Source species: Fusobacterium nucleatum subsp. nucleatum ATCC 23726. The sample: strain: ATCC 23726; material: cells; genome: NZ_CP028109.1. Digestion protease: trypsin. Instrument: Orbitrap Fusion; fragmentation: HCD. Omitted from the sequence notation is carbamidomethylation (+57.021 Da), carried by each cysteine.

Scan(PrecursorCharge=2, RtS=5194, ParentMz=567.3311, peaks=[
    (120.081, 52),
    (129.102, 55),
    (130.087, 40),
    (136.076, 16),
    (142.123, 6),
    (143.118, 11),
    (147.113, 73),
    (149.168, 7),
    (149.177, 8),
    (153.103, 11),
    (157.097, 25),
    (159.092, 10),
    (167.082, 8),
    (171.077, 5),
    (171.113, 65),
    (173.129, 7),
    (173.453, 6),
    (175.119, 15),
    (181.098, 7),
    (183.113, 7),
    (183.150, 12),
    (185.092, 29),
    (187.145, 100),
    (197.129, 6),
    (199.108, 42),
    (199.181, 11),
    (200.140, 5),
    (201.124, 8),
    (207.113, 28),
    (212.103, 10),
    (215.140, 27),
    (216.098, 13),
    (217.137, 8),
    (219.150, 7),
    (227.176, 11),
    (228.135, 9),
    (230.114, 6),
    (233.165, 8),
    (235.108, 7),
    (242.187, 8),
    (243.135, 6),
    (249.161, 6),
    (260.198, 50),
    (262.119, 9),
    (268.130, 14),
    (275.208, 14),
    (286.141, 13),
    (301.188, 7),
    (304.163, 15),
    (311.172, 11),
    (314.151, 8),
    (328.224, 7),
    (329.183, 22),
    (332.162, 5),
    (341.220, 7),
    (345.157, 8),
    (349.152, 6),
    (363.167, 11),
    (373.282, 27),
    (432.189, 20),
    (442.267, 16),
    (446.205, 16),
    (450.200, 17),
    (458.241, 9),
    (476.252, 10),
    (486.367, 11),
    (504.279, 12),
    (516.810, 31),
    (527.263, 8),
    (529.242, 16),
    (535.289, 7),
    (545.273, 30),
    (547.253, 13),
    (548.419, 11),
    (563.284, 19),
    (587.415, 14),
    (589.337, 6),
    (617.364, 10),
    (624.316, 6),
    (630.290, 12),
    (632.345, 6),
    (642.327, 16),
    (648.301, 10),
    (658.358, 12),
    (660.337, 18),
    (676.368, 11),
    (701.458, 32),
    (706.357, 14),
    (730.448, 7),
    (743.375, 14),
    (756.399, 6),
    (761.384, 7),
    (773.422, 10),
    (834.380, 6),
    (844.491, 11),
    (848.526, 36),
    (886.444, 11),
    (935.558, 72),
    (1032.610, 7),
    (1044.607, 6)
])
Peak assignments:
- 147.113: y1
- 260.198: y2
- 373.282: y3
- 486.367: y4
- 587.415: y5
- 701.458: y6
- 848.526: y7
- 935.558: y8
- 1032.610: y9
- 516.810: y9++
- 199.108: b2
- 286.141: b3
- 547.253: b5
- 648.301: b6
- 761.384: b7
- 129.102: y1-H2O
- 130.087: y1-NH3
- 242.187: y2-H2O
- 181.098: b2-H2O
- 268.130: b3-H2O
- 529.242: b5-H2O
- 630.290: b6-H2O
- 743.375: b7-H2O
- 171.113: a2
- 311.172: internal NTL-H2O
- 314.151: internal PSF-H2O
- 328.224: internal TLI
- 329.183: internal NTL
- 332.162: internal PSF
- 345.157: internal FNT-H2O
- 349.152: internal SFN
- 363.167: internal FNT
- 442.267: internal NTLI
- 446.205: internal PSFN
- 450.200: internal SFNT
- 476.252: internal FNTL
- 660.337: internal PSFNTL
- 120.081: F immonium
Putative peptide: TPSFNTLIIK
Probability: 99%
Close rivals: none in contention
PTMs: none; Calculated mass: 1132.6492 Da; Intensity explained: 53%; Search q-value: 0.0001; Protein's organism: Fusobacterium nucleatum; Observed mass: 1132.648 Da; Residues whose order the peaks leave open: none
Probably co-isolated: TIQTLTSLNLLNDKK (3+), giving b2 215.140, y2 275.208, y4 504.279, y5 617.364, y6 730.448, y7 844.491, y9 1044.607